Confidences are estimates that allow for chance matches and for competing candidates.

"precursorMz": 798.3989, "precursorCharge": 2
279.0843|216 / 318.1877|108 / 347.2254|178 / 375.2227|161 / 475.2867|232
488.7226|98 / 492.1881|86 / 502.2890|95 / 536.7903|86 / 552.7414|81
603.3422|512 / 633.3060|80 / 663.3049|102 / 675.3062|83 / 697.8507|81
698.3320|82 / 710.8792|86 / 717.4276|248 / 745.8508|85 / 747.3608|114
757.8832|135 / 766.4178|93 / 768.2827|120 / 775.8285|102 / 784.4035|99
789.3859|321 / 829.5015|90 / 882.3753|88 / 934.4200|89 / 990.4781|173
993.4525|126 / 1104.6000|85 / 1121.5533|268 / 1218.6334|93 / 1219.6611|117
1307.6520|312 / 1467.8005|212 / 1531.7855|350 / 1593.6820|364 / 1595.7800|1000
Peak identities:
347.23	y3 +ISK
475.29	y4 +Q
603.34	y5 +Q
829.50	y7 +LL
1104.60	y9 +QM[Oxidation]
1218.63	y10 +N
279.08	b2 +M[Oxidation]M
492.19	b4 +VN
993.45	b8
789.39	precursor-H2O²⁺
1595.78	precursor
Sequence: M[Oxidation]MVNQM[Oxidation]LLQQISK
Probability: 65%
Next best: MM[Oxidation]VNQM[Oxidation]LLQQISK (confidence 35%)
The site of the modification is ambiguous.
Precursor neutral mass: 1594.783 Da

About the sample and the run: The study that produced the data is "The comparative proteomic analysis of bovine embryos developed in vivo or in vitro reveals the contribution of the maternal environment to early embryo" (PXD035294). Biological source: Bos taurus. Proteolysis was carried out with trypsin. Instrument used: timsTOF.